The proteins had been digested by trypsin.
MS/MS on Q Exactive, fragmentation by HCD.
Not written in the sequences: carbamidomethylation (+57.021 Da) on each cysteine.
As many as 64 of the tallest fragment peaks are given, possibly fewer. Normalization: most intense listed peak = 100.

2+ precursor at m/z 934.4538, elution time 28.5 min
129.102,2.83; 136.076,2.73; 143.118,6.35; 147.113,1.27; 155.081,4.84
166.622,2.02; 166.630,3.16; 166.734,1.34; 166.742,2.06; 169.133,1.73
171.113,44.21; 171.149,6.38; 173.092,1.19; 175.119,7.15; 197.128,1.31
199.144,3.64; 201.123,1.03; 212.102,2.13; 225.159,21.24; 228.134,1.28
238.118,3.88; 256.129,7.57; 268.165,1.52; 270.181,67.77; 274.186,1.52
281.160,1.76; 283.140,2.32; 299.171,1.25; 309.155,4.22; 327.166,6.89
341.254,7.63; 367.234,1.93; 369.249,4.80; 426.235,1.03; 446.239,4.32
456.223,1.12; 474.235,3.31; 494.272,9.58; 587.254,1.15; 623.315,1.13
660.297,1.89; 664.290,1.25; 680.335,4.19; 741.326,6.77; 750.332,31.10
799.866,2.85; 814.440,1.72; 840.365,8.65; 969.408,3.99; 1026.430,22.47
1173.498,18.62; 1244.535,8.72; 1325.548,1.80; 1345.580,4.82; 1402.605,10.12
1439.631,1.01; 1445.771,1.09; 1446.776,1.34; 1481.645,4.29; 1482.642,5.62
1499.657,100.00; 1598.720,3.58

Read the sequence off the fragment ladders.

Precursor m/z 934.4538 at 2+ works out to 1866.893 Da neutral mass.

y fragments, read from the C-terminus, starting with one water and one proton (19.018):
y1 175.119: +156.101 = R
y2 274.186: +99.067 = V
y4 494.272: +220.086 = possibly G + Y
y5 623.315: +129.043 = E
y6 680.335: +57.020 = G
y7 840.365: +160.030 = C(+57.02)
y8 969.408: +129.043 = E
y9 1026.430: +57.022 = G
y10 1173.498: +147.068 = F
y11 1244.535: +71.037 = A
y12 1345.580: +101.045 = T
y13 1402.605: +57.025 = G
y14 1499.657: +97.052 = P
y15 1598.720: +99.063 = V
Remaining mass between the last y ion and MH+: 269.18 = possibly L/I + R

b series (read from the N-terminus; start 1.007, a proton):
b2 171.113: +170.106 = possibly A + V, or G + L/I
b3 270.181: +99.068 = V
b4 369.249: +99.068 = V

Sequence with mass gaps: (170.106 Da)VVPGTAFGECGE(220.086 Da)VR.

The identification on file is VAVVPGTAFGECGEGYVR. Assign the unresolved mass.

- VA: calculated 170.106, observed 170.106
- GY: calculated 220.085, observed 220.086
Calculated mass 1866.893 Da; observed 1866.893 Da.

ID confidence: 99%
Fragment ions: 136.076 Y immonium, 143.118 a2, 155.081 int(PG), 169.133 int(VP-CO), 171.113 b2, 171.149 int(VV-CO), 173.092 int(TA), 175.119 y1, 197.128 int(VP), 199.144 int(VV), 238.118 int(PGT-H2O), 256.129 int(PGT), 270.181 b3, 274.186 y2, 327.166 int(PGTA), 341.254 a4, 367.234 int(AVVP), 369.249 b4, 474.235 int(PGTAF), 494.272 y4, 587.254 y10++, 623.315 y5, 664.290 y12-H2O++, 680.335 y6, 741.326 y14-H2O++, 750.332 y14++, 799.866 y15++, 840.365 y7, 969.408 y8, 1026.430 y9, 1173.498 y10, 1244.535 y11, 1345.580 y12, 1402.605 y13, 1481.645 y14-H2O, 1482.642 y14-NH3, 1499.657 y14, 1598.720 y15